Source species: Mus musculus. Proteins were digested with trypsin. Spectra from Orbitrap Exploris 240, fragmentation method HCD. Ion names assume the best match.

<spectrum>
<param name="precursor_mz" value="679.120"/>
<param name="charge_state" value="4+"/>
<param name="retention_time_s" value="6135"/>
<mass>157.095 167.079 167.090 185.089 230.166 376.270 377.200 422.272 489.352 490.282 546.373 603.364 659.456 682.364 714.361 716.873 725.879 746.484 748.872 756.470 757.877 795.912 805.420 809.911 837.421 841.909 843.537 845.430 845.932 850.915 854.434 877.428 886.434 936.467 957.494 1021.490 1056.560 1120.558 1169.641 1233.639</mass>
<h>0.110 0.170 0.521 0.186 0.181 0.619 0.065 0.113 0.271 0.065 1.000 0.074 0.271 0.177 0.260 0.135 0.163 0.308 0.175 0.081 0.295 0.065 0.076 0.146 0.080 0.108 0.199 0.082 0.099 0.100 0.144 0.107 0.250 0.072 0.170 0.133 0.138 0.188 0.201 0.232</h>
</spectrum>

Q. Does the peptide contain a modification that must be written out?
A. Yes, a TMT 6/10/11-plex tag on the N-terminus, oxidation on M1, carbamidomethylation on H10 and a TMT 6/10/11-plex tag on K20.

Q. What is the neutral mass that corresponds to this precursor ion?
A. By the relation M = (m/z − 1.00728) × 4, M is 2712.451 Da.

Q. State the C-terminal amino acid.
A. Lysine (K).

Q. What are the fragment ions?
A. 376.270: y1 +K[+229.1629], 489.352: y2 +L, 546.373: y3 +G, 659.456: y4 +L, 746.484: y5 +S, 843.537: y6 +P, 422.272: y6^2, 377.200: b1 +[+229.1629]-M[+15.9949], 490.282: b2 +L, 603.364: b3 +I, 1021.490: b7, 1120.558: b8 +V, 1233.639: b9 +L, 714.361: b10^2 +H[+57.0215], 757.877: b11^2 +S, 850.915: b12^2 +W, 886.434: b13^2 +A, 957.494: b7-CH4SO, 1056.560: b8-CH4SO, 1169.641: b9-CH4SO, 748.872: b11-H2O^2, 841.909: b12-H2O^2, 877.428: b13-H2O^2, 157.095: int PS-CO, 167.079: int PS-H2O, 185.089: int PS, 230.166: whole tag

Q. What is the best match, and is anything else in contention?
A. [+229.1629]-M[+15.9949]LISSEDVLH[+57.0215]SWAVPSLGLK[+229.1629] - 90%

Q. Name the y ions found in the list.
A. y1, y2, y3, y4, y5 and y6.

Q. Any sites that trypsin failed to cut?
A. Missed sites: 0.

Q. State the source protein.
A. Cytochrome c oxidase subunit 2 (Mtco2, P00405), residues 152 to 171; the same sequence is also encoded elsewhere (other genes: 1).